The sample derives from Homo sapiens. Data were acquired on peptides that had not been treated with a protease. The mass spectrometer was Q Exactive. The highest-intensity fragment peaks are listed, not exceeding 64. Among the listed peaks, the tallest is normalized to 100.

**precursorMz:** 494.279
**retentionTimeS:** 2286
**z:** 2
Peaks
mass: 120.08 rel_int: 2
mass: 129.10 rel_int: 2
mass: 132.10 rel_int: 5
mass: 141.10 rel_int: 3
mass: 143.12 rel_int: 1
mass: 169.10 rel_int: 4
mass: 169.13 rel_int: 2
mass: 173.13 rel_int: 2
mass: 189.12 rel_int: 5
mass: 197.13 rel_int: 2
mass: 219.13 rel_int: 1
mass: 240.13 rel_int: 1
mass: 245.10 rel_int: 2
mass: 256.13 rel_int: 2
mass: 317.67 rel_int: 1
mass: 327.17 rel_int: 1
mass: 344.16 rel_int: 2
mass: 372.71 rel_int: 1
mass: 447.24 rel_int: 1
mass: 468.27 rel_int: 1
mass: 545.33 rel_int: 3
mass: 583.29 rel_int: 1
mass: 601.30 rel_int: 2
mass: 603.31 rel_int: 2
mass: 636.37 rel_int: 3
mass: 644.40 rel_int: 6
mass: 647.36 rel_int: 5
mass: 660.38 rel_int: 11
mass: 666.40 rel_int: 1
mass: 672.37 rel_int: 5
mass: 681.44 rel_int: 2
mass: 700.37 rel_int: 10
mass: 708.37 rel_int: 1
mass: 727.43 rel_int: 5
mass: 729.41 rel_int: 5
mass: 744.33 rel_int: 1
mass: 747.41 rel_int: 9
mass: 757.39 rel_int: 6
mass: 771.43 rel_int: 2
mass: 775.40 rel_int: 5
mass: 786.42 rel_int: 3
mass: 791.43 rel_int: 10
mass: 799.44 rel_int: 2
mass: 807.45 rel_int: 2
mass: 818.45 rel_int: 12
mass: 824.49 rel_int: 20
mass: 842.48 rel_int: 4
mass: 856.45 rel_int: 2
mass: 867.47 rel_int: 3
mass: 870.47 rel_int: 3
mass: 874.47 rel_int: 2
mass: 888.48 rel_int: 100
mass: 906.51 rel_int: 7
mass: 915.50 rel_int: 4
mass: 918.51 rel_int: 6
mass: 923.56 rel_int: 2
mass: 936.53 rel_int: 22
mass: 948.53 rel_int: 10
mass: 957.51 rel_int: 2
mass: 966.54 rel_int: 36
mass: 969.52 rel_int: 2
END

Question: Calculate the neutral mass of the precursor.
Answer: Subtract 1.00728 from the m/z and multiply the result by 2: 986.543 Da.

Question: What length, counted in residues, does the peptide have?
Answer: The peptide is 9 residues long.

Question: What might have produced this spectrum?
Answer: VPM(+15.99)VKEVGL (99%)

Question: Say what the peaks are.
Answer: 132.10: y1, 169.13: a2, 189.12: y2, 197.13: b2, 344.16: b3, 545.33: y5, 601.30: internal PM(+15.99)VKE, 636.37: b6-CH4SO, 644.40: y6, 672.37: a6, 700.37: b6, 727.43: y7-CH4SO, 791.43: y7, 799.44: b7, 824.49: y8-CH4SO, 856.45: b8, 870.47: y8-H2O, 888.48: y8
Looks chimeric with: APASPFRQL, 2+, precursor 493.78. Ions: 169.10: b2, 240.13: b3, 327.17: b4, 660.38: y5, 747.41: y6, 818.45: y7, 915.50: y8